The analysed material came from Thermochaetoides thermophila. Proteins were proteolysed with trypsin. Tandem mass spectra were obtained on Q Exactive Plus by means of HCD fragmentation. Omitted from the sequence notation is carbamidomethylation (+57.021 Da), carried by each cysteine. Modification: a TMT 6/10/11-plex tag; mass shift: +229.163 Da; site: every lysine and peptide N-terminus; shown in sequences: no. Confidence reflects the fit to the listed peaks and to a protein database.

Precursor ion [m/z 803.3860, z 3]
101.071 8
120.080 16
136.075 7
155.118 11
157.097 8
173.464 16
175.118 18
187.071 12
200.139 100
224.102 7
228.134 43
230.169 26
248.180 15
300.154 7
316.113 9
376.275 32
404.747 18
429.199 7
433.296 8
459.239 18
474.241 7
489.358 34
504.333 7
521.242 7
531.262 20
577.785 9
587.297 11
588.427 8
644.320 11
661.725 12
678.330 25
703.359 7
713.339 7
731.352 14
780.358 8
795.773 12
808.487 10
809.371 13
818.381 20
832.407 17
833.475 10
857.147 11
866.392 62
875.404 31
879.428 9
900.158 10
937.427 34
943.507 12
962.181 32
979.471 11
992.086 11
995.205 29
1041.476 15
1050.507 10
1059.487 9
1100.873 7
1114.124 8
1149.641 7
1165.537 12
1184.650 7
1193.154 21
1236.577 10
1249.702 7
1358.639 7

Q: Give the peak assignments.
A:
* 175.118 = y1
* 474.241 = y6
* 531.262 = y7
* 678.330 = y8
* 809.371 = y9
* 866.392 = y10
* 937.427 = y11
* 1050.507 = y12
* 1165.537 = y13
* 1236.577 = y14
* 459.239 = b3
* 587.297 = b5
* 644.320 = b6
* 731.352 = b7
* 818.381 = b8
* 875.404 = b9
* 1059.487 = b11
* 1358.639 = b14
* 713.339 = b7-18
* 1041.476 = b11-18
* 703.359 = a7
* 300.154 = LAD internal
* 120.080 = imm(F)
* 230.169 = tag ion

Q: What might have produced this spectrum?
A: GGN[+0.9840]GAGSSGPSLADLAGMFGGGGAGR (95%)

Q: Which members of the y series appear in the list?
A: y1, y6, y7, y8, y9, y10, y11, y12, y13 and y14.

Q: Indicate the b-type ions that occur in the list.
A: b3, b5, b6, b7, b8, b9, b11 and b14.

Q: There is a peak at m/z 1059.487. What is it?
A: The ion b11 gives the peak at m/z 1059.487; it corresponds to the first 11 residues (GGNGAGSSGPS), charge 1+.

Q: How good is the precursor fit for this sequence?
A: Referenced to the computed m/z of 803.3869, the error is -1.1 ppm.